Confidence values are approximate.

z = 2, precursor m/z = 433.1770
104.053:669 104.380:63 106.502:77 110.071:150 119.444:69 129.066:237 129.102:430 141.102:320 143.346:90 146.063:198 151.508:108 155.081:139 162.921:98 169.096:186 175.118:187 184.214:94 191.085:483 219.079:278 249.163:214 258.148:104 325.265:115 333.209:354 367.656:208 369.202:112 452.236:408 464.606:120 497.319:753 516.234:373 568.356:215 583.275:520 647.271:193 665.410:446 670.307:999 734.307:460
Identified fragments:
y1 175.118
y3 369.202
y4 516.234
y5 647.271
y6 734.307
y6^2 367.656
b2 219.079
y4-64 452.236
y5-64 583.275
y6-64 670.307
a2 191.085
imm. M 104.053
imm. H 110.071
Ranking:
- MSMM[Oxidation]GHR	0.98
Modifications: oxidation on M4
Formula: C32H56N12O10S3
Mass error: -1.2 ppm
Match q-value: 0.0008
Observed mass: 864.339 Da
Residues the ladder does not order: G5-H6

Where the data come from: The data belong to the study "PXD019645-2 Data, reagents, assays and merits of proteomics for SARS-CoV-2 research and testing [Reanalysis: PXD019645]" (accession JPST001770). Proteolytic enzyme: trypsin. Mass spectrometer: Orbitrap Fusion Lumos.